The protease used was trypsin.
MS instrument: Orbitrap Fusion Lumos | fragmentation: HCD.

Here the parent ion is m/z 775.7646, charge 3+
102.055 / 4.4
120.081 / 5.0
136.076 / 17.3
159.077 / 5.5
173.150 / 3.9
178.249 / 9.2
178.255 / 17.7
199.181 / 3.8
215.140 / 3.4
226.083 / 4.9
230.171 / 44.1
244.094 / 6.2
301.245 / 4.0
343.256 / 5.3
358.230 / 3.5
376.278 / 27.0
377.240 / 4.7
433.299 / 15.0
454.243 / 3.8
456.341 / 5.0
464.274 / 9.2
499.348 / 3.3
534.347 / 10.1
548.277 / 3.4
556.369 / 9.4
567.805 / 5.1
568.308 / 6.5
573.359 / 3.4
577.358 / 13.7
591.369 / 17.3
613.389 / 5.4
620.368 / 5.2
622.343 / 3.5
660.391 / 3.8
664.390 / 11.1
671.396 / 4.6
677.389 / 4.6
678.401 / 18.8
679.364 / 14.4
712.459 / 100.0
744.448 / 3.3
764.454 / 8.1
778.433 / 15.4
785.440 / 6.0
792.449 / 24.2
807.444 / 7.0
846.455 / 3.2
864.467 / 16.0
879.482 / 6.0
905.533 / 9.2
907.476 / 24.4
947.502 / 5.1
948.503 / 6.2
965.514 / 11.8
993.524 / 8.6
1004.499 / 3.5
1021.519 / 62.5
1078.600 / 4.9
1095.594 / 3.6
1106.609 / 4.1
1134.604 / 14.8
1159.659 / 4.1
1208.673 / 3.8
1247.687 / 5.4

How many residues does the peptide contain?
Peptide length = 18 residues.

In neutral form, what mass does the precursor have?
2324.272 Da = 3 × (m/z − 1.00728).

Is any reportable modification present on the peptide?
Reportable modification: yes; a TMT 6/10/11-plex tag on the N-terminus and a TMT 6/10/11-plex tag on K18.

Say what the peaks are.
y1 = 376.278; y2 = 433.299; y3 = 534.347; y4 = 591.369; y5 = 678.401; y6 = 807.444; y7 = 864.467; y8 = 965.514; y9 = 1078.600; b1 = 377.240; b2 = 464.274; b3 = 577.358; b4 = 664.390; b5 = 778.433; b6 = 907.476; b7 = 1021.519; b8 = 1134.604; b9 = 1247.687; y4-18 = 573.359; y5-18 = 660.391; y7-18 = 846.455; y8-18 = 947.502; b7-17 = 1004.499; a6 = 879.482; a7 = 993.524; a8 = 1106.609; int. TG = 159.077; int. LT = 215.140; int. NE-18 = 226.083; int. NE = 244.094; immonium E = 102.055; immonium F = 120.081; cleaved tag = 230.171

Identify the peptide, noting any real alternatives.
{"(tmt)-FSLSNENILLTGESGTGK(tmt)": "99%"}

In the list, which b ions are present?
b1, b2, b3, b4, b5, b6, b7, b8 and b9.

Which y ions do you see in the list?
y1, y2, y3, y4, y5, y6, y7, y8 and y9.

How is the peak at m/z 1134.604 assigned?
m/z 1134.604 represents b8, namely the first 8 residues (FSLSNENI), charge 1+.

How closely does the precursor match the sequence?
From the calculated m/z, 775.7616, an error of +3.9 ppm follows.